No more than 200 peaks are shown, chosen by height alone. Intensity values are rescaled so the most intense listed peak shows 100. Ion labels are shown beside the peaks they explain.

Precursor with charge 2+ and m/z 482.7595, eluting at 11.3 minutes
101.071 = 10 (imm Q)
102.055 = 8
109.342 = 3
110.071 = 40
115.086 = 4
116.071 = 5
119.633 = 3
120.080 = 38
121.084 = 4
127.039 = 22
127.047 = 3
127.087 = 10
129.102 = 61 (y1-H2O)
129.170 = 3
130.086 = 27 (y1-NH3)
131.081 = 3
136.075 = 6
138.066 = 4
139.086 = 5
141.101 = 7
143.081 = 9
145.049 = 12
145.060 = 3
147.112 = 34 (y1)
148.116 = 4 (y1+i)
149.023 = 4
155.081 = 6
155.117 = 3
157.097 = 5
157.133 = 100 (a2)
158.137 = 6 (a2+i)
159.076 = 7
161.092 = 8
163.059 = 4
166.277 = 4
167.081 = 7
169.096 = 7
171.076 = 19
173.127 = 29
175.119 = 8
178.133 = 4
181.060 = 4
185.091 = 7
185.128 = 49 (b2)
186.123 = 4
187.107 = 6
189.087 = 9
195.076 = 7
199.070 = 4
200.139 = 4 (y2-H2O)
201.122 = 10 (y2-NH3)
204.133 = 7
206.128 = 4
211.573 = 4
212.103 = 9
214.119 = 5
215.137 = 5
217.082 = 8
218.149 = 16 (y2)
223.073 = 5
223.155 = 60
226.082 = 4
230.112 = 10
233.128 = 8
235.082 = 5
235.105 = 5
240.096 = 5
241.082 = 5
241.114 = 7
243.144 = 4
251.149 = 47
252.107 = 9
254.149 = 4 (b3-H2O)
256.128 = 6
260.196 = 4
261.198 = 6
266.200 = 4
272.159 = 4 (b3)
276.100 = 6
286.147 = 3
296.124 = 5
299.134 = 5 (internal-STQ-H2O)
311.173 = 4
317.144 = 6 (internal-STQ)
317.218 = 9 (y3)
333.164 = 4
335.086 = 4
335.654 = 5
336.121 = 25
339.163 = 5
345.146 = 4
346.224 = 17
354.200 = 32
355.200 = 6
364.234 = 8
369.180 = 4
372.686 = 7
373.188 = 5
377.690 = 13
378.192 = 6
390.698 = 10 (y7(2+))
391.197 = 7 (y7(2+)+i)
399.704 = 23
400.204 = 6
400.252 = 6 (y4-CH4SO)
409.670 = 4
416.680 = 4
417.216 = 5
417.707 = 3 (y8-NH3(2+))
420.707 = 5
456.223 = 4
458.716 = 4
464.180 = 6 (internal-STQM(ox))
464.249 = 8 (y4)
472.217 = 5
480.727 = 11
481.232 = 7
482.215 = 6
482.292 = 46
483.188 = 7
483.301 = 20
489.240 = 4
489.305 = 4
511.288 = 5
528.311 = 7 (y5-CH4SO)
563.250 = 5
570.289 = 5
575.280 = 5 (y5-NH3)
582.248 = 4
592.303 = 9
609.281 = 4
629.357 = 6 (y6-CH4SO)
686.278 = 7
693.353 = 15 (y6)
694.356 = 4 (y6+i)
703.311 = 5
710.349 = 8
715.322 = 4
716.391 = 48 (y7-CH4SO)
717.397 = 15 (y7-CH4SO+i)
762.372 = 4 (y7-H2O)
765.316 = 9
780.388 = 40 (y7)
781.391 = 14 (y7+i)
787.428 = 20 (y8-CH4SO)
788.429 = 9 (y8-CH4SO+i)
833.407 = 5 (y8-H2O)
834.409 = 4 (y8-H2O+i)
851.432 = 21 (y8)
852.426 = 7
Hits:
#1 LASTQM(ox)VAK (0.99)
Molecular formula: C40H73N11O14S; Precursor error: -1.5 ppm; Share of listed intensity explained: 38%; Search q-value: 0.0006; Neutral mass: 963.504 Da

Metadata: Protein cleavage by trypsin. The mass spectrometer used was Q Exactive, with HCD as the fragmentation method.